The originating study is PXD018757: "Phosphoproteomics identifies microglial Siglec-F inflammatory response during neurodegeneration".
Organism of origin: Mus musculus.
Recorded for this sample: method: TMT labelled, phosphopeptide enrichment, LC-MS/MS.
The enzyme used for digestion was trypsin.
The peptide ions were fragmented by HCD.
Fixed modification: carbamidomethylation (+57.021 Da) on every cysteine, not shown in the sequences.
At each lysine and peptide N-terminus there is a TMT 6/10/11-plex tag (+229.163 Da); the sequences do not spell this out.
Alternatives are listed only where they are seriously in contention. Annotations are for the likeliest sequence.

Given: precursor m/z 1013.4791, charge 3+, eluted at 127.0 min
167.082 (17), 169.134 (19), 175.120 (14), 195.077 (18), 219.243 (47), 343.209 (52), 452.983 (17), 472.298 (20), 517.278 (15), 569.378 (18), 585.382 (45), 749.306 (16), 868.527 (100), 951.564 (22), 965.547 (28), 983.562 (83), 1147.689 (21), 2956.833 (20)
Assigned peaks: y1 at 175.120; y3 at 343.209; b2 at 472.298; y5 at 569.378; b3 at 585.382; y8 at 868.527; y9-H3PO4 at 951.564; b7-H3PO4 at 983.562; y11-H3PO4 at 1147.689
Candidates:
1. ELILS[Phospho]SEPS[Phospho]PAVT[Phospho]PVT[Phospho]PTTLIAPR	uncertain
2. ELILSS[Phospho]EPS[Phospho]PAVT[Phospho]PVT[Phospho]PTTLIAPR	outside chance
The doubt is over which residue is modified.